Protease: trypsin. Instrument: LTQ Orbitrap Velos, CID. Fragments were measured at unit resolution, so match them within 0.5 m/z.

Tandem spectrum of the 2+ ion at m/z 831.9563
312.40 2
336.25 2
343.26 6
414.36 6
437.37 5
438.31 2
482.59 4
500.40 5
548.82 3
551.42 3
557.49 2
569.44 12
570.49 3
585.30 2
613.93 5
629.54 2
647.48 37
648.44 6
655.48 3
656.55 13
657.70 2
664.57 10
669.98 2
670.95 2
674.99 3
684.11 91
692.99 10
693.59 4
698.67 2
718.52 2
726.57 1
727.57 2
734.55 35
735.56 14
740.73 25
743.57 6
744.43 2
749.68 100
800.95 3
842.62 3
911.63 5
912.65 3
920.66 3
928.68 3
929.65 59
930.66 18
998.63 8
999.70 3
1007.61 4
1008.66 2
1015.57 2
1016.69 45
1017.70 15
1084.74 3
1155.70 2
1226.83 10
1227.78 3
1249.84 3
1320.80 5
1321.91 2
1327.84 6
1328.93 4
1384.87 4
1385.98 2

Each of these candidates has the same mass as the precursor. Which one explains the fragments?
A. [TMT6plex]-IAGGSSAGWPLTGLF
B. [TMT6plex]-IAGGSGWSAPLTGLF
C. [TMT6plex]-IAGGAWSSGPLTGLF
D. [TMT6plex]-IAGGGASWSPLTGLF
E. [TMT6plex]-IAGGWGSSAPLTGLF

The answer is [TMT6plex]-IAGGGASWSPLTGLF, option D. How many b and y ions match? 11 for A, 12 for B, 11 for C, 18 for D and 12 for E.

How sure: 99%
Matched peaks: 336.25: y3, 343.26: b1, 414.36: b2, 437.37: y4, 500.40: a4, 557.49: a5, 629.54: y6-H2O, 647.48: y6, 648.44: y6 M+1, 656.55: b6, 657.70: b6 M+1, 734.55: y7, 735.56: y7 M+1, 743.57: b7, 744.43: b7 M+1, 911.63: b8-H2O, 920.66: y8, 929.65: b8, 930.66: b8 M+1, 998.63: b9-H2O, 999.70: b9-H2O M+1, 1007.61: y9, 1008.66: y9 M+1, 1016.69: b9, 1017.70: b9 M+1, 1226.83: b11, 1227.78: b11 M+1, 1249.84: y13, 1320.80: y14, 1321.91: y14 M+1, 1327.84: b12, 1328.93: b12 M+1, 1384.87: b13, 1385.98: b13 M+1